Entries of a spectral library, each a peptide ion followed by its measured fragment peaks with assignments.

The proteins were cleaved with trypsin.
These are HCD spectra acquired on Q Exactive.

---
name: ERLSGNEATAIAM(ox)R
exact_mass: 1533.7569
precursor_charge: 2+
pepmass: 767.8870
mz: [129.102, 175.119, 241.130, 251.114, 269.124, 286.151, 329.193, 376.165, 671.366, 685.399, 703.365, 713.872, 726.882, 727.382, 735.887, 758.881, 759.380, 786.374, 1029.500, 1072.537, 1114.584, 1142.581, 1185.623, 1213.619, 1357.666]
intensity: [2, 5, 1, 1, 3, 2, 1, 1, 4, 1, 3, 1, 6, 6, 100, 4, 4, 1, 2, 1, 2, 2, 2, 1, 1]
label: [null, "y1+", null, null, "b2-NH3+", "b2+", "y3-CH4SO+", "y3-NH3+", "y13-CH4SO++", "y7-CH4SO+", "y13++", null, null, null, "parent-CH4SO++", "parent-H2O++", "parent-NH3++", "b7+", "b10+", "y11-CH4SO+", "a11+", "b11+", "a12+", "b12+", null]
Certainty: 99%

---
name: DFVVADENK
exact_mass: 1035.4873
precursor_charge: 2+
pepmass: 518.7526
mz: [72.081, 74.061, 84.045, 84.081, 86.097, 87.056, 88.040, 92.139, 102.055, 110.072, 120.081, 129.102, 130.065, 130.086, 136.076, 143.118, 147.113, 148.060, 157.133, 167.055, 171.113, 171.149, 175.087, 175.119, 185.129, 186.124, 187.071, 187.107, 187.144, 190.086, 199.144, 214.118, 217.082, 217.097, 219.149, 226.119, 233.165, 235.108, 243.145, 244.093, 244.129, 245.077, 245.092, 261.156, 263.102, 286.139, 299.062, 300.155, 316.114, 328.210, 344.976, 355.161, 359.120, 362.171, 372.188, 373.171, 390.198, 415.037, 415.181, 430.156, 505.225, 576.262, 675.330, 774.399]
intensity: [44, 2, 3, 11, 33, 3, 4, 2, 3, 3, 25, 24, 3, 4, 4, 5, 7, 3, 6, 4, 4, 12, 7, 2, 3, 4, 4, 2, 3, 2, 6, 2, 2, 4, 2, 6, 3, 100, 2, 2, 6, 4, 2, 19, 62, 4, 11, 2, 3, 2, 3, 2, 2, 10, 6, 2, 7, 2, 3, 2, 9, 25, 30, 16]
label: ["imm(V)", null, "imm(E-H2O)", "imm(K-NH3)", null, "imm(N)", "a1+", null, "imm(E)", null, "imm(F)", "y1-H2O+", null, "y1-NH3+", null, "int. VA-CO", "y1+", null, null, null, "int. VA", "int. VV-CO", null, null, null, null, "int. AD", null, null, null, "int. VV", null, "int. DE-CO", null, null, null, null, "a2+", "y2-H2O+", "int. EN", "y2-NH3+", "int. DE", "b2-H2O+", "y2+", "b2+", "int. VAD", null, null, "int. ADE", null, null, null, "int. DEN", "b3+", "y3-H2O+", "y3-NH3+", "y3+", null, "int. VADE", "int. ADEN", "y4+", "y5+", "y6+", "y7+"]
Certainty: 99%

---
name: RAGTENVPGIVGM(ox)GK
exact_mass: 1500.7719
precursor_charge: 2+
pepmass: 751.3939
mz: [110.072, 129.102, 130.086, 136.076, 147.113, 155.081, 157.108, 175.118, 186.124, 187.108, 204.134, 205.064, 240.170, 268.165, 287.171, 304.132, 309.155, 333.158, 344.193, 351.169, 367.234, 373.154, 396.261, 408.191, 424.256, 441.725, 443.261, 484.270, 498.267, 507.260, 515.256, 547.801, 576.313, 601.303, 629.300, 677.364, 683.345, 691.363, 692.408, 700.373, 705.880, 710.425, 710.883, 711.373, 719.393, 728.367, 742.387, 742.885, 756.409, 774.417, 825.420, 882.441, 967.532, 995.526, 1066.600, 1094.594, 1151.616, 1206.660, 1234.655, 1291.677, 1298.653, 1309.684, 1355.668, 1373.677]
intensity: [2, 14, 5, 1, 8, 3, 2, 2, 7, 1, 25, 2, 4, 3, 7, 1, 3, 1, 22, 7, 2, 1, 1, 21, 1, 1, 12, 2, 4, 10, 4, 1, 1, 2, 8, 1, 2, 2, 1, 21, 2, 11, 7, 2, 100, 29, 3, 5, 2, 13, 1, 9, 12, 17, 14, 20, 8, 4, 4, 2, 4, 2, 1, 2]
label: [null, "y1-H2O+", "y1-NH3+", null, "y1+", "int. PG", null, null, "y2-H2O+", "y2-NH3+", "y2+", "int. GM(ox)", null, "int. PGI", "y3-CH4SO+", "int. VGM(ox)", null, "y3-H2O+", "y4-CH4SO+", "y3+", "int. VPGI", null, null, "y4+", "int. PGIVG", "b9++", "y5-CH4SO+", null, "b10++", "y5+", "b5+", "b11++", "b12++", "a6+", "b6+", "y7+", null, null, null, "a7+", null, null, null, null, "parent-CH4SO++", "b7+", "parent-H2O++", "parent-NH3++", null, "y8+", "b8+", "b9+", "a10+", "b10+", "a11+", "b11+", "b12+", null, "b13-CH4SO+", "b14-CH4SO+", "b13+", null, "b14+", null]
Certainty: 99%

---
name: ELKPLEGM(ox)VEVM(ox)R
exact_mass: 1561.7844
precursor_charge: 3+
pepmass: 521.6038
mz: [120.081, 124.039, 129.102, 136.076, 141.066, 147.113, 175.119, 183.149, 188.037, 197.128, 201.123, 205.064, 211.144, 215.139, 225.123, 229.118, 231.113, 234.632, 258.156, 259.108, 299.062, 316.096, 322.154, 340.186, 346.703, 353.218, 357.224, 366.690, 375.215, 395.201, 397.208, 418.995, 421.222, 450.271, 452.272, 468.255, 472.933, 480.245, 486.267, 494.265, 494.600, 515.915, 525.304, 532.255, 532.790, 550.266, 551.778, 563.355, 564.790, 585.336, 596.838, 628.838, 629.339, 644.810, 649.334, 672.336, 692.397, 725.393, 731.408, 749.419, 767.429, 789.392, 832.456, 896.454]
intensity: [12, 12, 100, 12, 9, 8, 31, 21, 11, 15, 9, 13, 13, 33, 6, 8, 13, 10, 12, 7, 10, 7, 15, 16, 6, 7, 37, 9, 7, 8, 10, 8, 48, 9, 6, 8, 20, 6, 78, 25, 28, 16, 8, 7, 6, 68, 13, 23, 15, 62, 6, 8, 9, 30, 53, 8, 8, 8, 11, 43, 10, 9, 10, 14]
label: [null, null, null, null, null, null, "y1+", null, null, null, null, null, null, "a2+", "b2-H2O+", null, null, null, "y2-CH4SO+", null, null, null, "y2+", "int. PLE", "b6-H2O++", "b3-H2O+", "y3-CH4SO+", null, "b7-H2O++", null, "int. PLEG", null, "y3+", "b4-H2O+", null, null, null, null, "y4-CH4SO+", null, null, null, null, "y4-H2O+", null, "y4+", null, "b5-H2O+", null, "y5-CH4SO+", null, null, null, null, "y5+", null, "b6-H2O+", null, null, "b7-H2O+", "b7+", "y7-CH4SO+", null, "b8-H2O+"]
Certainty: 99%